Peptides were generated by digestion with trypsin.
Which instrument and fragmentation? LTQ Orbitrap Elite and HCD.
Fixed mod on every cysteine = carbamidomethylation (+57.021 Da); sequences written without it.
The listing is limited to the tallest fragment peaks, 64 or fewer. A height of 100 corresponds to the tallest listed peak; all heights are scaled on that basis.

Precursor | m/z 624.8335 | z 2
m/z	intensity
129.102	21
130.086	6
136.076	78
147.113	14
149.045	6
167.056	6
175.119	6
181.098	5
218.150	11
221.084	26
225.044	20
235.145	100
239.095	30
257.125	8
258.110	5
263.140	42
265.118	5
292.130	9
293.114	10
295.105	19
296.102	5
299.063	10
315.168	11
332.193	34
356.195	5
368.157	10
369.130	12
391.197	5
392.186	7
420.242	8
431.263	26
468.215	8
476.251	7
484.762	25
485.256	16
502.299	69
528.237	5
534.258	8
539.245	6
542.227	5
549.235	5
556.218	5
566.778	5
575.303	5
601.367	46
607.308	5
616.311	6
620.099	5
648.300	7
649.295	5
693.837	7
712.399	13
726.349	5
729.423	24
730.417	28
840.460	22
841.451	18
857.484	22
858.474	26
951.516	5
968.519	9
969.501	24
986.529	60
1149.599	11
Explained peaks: y1-H2O = 129.102; y1-NH3 = 130.086; imm(Y) = 136.076; y1 = 147.113; y2 = 218.150; a2 = 235.145; QQ(deam) internal = 258.110; b2 = 263.140; YQ internal = 292.130; y3-NH3 = 315.168; y3 = 332.193; AVNA internal = 356.195; b3 = 391.197; y4 = 431.263; y9-NH3(2+) = 485.256; y5 = 502.299; YQQ(deam)Q internal = 549.235; y10(2+) = 575.303; y6 = 601.367; b5 = 648.300; y7-NH3 = 712.399; y7 = 729.423; y8-NH3 = 841.451; y8 = 858.474; y9-NH3 = 969.501; y9 = 986.529; y10 = 1149.599
Best hit: VYQQ(deam)QVAVNAK
Chance of being right: 35%
Close rivals: VYQQQ(deam)VAVNAK [35%]; VYQ(deam)QQVAVNAK [30%]
Neutral mass: 1247.652 Da